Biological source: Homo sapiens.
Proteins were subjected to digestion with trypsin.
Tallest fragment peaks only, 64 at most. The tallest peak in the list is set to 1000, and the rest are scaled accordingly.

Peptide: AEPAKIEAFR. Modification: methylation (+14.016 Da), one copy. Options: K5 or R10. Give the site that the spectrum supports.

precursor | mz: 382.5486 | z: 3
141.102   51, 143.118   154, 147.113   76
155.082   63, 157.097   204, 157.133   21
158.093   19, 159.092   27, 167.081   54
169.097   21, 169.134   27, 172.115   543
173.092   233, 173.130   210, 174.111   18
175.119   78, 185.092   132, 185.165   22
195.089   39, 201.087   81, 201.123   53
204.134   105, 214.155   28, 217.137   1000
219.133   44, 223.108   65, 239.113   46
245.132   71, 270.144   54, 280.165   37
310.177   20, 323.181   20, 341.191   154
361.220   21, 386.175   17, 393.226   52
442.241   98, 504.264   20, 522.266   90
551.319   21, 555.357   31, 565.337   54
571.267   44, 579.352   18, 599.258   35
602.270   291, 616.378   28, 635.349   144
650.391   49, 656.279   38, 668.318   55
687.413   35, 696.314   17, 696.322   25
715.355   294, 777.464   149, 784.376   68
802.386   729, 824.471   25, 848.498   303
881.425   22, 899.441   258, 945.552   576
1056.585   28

The ion evidence from y1 at 175.119, y4 at 522.266 and y5 at 635.349 matches a modified K5 and not a modification on R10. site: K5 | peptide: AEPAK(+14.02)IEAFR.

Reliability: highly likely
What each peak is: 158.09 = y1-NH3, 173.09 = a2, 175.12 = y1, 201.09 = b2, 270.14 = a3, 393.23 = y3, 522.27 = y4, 635.35 = y5, 777.46 = y6, 848.50 = y7, 945.55 = y8, 1056.59 = y9-H2O